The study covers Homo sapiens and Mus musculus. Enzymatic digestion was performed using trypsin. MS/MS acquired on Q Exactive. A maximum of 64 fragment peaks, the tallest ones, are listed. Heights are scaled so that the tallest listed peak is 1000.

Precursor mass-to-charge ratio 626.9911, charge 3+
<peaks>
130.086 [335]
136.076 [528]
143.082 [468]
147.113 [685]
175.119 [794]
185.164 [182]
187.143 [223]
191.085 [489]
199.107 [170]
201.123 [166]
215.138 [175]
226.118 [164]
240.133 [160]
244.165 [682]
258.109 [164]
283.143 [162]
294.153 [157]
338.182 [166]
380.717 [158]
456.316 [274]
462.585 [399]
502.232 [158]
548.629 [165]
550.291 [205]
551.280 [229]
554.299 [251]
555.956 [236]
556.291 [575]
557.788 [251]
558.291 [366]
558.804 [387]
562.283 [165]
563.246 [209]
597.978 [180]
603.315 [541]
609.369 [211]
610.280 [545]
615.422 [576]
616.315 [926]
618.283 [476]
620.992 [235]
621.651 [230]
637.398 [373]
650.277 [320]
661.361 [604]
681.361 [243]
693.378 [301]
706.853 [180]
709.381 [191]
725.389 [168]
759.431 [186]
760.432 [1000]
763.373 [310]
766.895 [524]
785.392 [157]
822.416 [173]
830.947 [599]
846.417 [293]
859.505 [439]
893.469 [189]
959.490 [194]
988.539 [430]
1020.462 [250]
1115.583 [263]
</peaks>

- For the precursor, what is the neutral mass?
  The expression (m/z − 1.00728) × 3 evaluates to 1877.951 Da.

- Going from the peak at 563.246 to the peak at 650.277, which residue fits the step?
  The gap is 87.031, which matches serine (S), residue mass 87.032.

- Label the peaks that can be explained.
  y1 +K 147.113, y6 661.361, y7 +V 760.432, y7^2+ 380.717, y8 +V 859.505, y9 +E 988.539, y10^2+ +Q 558.804, y13^2+ +TSI 709.381, y14^2+ +D 766.895, y15^2+ +K 830.947, y15^3+ 554.299, y16^3+ +M 597.978, b5 563.246, b6 +S 650.277, b7 +I 763.373, b9 +QE 1020.462, y1-NH3 130.086, y10-NH3^2+ 550.291, b9-NH3^2+ 502.232, a2 191.085, precursor-H2O^3+ 620.992

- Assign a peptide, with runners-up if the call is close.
  1. SMKDTSIQEVVSRPSSK 0.99